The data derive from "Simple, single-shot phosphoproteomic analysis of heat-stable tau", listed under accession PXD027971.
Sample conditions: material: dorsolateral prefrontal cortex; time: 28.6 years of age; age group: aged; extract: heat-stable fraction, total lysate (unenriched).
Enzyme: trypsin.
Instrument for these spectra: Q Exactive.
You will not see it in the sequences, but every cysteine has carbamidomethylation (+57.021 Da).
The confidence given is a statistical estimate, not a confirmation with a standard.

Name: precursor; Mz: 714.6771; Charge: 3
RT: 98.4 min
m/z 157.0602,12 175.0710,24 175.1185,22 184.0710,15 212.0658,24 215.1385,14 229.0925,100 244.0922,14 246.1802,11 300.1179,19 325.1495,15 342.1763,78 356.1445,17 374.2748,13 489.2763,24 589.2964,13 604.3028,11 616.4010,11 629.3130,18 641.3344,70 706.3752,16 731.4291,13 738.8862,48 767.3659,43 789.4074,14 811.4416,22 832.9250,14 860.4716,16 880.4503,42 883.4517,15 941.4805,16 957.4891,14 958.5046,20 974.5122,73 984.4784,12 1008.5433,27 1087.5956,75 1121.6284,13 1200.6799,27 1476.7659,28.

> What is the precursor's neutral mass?
2141.009 Da [(m/z − 1.00728) × 3].

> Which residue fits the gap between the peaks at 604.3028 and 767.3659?
With a residue mass of 163.0633, tyrosine (Y) matches the gap of 163.0631.

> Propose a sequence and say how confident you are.
SSSDTSTPEELKIYDSNLR
Confidence in the match: 99%

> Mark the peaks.
m/z 738.8862: y12++
m/z 767.3659: y6+
m/z 880.4503: y7+
m/z 1476.7659: y12+
m/z 1008.5433: y8+
m/z 489.2763: y4+
m/z 175.0710: b2+
m/z 175.1185: y1+
m/z 356.1445: int(PEE)
m/z 883.4517: y15++
m/z 244.0922: b3-H2O+
m/z 832.9250: y14++
m/z 789.4074: y13++
m/z 1121.6284: y9+
m/z 984.4784: y17++
m/z 157.0602: b2-H2O+
m/z 604.3028: y5+
Probably co-isolated: NNLLNEDLEKVK/2 at m/z 714.89, with b2+ 229.0925, y2+ 246.1802, b3+ 342.1763, y3+ 374.2748, y5+ 616.4010, y6+ 731.4291, y7+ 860.4716, y8+ 974.5122, y9+ 1087.5956, y10+ 1200.6799